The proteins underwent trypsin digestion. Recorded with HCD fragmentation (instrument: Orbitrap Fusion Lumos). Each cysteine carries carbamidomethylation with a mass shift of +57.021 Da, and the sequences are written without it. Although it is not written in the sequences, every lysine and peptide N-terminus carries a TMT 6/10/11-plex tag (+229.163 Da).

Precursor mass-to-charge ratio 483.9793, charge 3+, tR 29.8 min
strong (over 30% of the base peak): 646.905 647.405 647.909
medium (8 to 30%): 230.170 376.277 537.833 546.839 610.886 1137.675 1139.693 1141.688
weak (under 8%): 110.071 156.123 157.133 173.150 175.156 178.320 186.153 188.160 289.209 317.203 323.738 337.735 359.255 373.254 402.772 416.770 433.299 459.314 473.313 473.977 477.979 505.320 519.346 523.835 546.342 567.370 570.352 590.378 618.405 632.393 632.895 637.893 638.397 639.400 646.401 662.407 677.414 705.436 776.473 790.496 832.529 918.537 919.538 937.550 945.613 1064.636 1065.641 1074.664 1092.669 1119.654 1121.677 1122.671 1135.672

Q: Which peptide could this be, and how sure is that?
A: {"SKASLEK": "high, 99%"}

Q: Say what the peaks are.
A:
- 376.277: y1
- 505.320: y2
- 618.405: y3
- 705.436: y4
- 776.473: y5
- 567.370: y6++
- 317.203: b1
- 337.735: b2++
- 373.254: b3++
- 832.529: b4
- 416.770: b4++
- 945.613: b5
- 473.313: b5++
- 1074.664: b6
- 537.833: b6++
- 289.209: a1
- 477.979: prec-H2O+++
- 230.170: intact tag

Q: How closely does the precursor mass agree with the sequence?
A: That is an error of -0.7 ppm, since the calculated m/z is 483.9796.

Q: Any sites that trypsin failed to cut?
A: Uncut after K2; total 1.